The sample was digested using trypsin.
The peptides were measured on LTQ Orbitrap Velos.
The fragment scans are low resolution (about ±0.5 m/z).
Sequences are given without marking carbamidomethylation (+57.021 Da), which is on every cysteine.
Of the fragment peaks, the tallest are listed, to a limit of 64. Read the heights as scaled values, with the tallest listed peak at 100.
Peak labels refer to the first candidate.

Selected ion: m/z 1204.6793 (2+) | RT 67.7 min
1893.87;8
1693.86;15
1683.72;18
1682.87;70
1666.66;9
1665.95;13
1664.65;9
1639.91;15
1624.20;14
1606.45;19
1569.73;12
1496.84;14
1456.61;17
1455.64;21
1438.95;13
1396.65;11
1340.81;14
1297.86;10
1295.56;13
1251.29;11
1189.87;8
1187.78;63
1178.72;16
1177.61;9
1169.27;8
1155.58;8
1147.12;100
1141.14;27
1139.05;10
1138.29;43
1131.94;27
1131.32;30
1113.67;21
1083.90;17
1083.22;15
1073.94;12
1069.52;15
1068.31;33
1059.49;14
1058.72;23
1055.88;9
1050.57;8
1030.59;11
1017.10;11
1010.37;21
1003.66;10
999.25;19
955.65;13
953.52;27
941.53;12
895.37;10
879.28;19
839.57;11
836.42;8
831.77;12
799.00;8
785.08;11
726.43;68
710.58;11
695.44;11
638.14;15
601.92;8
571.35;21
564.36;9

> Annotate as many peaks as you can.
571.35 = b(5) | 726.43 = y(6) | 839.57 = y(7) | 953.52 = y(8) | 1050.57 = y(9)-H2O | 1068.31 = y(9) | 1083.22 = y(19)²⁺ | 1113.67 = b(10) | 1138.29 = y(20)-H2O²⁺ | 1147.12 = y(20)²⁺ | 1178.72 = y(10)-H2O | 1295.56 = y(11) | 1340.81 = b(12) | 1396.65 = y(12) | 1455.64 = b(13) | 1456.61 = b(13) M+1 | 1569.73 = b(14) | 1665.95 = b(15)-NH3 | 1682.87 = b(15) | 1683.72 = b(15) M+1

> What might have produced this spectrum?
DKPTETLLNTVKDNLPIQIQK (confidence 0.99)

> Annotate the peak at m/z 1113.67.
m/z 1113.67 is b(10): the first 10 residues (DKPTETLLNT), charge 1+.